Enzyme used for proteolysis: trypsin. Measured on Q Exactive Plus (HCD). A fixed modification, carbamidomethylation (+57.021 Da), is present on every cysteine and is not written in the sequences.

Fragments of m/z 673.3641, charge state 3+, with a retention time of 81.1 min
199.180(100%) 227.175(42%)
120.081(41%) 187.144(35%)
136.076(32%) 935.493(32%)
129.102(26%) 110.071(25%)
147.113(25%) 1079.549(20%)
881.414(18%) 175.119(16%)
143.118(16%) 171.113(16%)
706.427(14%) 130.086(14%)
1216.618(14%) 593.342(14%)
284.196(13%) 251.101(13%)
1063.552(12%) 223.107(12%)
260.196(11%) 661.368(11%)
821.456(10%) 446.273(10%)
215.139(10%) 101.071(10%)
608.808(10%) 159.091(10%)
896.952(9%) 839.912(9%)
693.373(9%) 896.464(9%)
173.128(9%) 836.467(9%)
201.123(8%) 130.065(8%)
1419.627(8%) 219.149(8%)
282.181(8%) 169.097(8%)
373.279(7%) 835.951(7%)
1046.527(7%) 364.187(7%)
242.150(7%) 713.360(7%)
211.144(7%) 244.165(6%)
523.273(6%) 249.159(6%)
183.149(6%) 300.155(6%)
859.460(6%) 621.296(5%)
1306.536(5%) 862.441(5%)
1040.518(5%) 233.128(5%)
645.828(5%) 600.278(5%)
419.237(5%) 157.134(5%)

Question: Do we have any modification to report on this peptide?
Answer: Negative.

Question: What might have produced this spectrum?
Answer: {"LLLGIYEHGYGNWELIK": "99%"}

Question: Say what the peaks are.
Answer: 110.071 = imm H; 129.102 = y1-H2O; 130.086 = y1-NH3; 136.076 = imm Y; 147.113 = y1; 159.091 = imm W; 187.144 = y3++; 199.180 = a2; 227.175 = b2; 260.196 = y2; 373.279 = y3; 608.808 = y10++; 839.912 = y14++; 859.460 = y7; 1079.549 = y9
Likely interfering peptide: LGLQNDLFSLAR/2 at m/z 673.88, with 171.113 = b2; 175.119 = y1; 284.196 = b3; 446.273 = y4; 593.342 = y5; 706.427 = y6; 935.493 = y8; 1063.552 = y9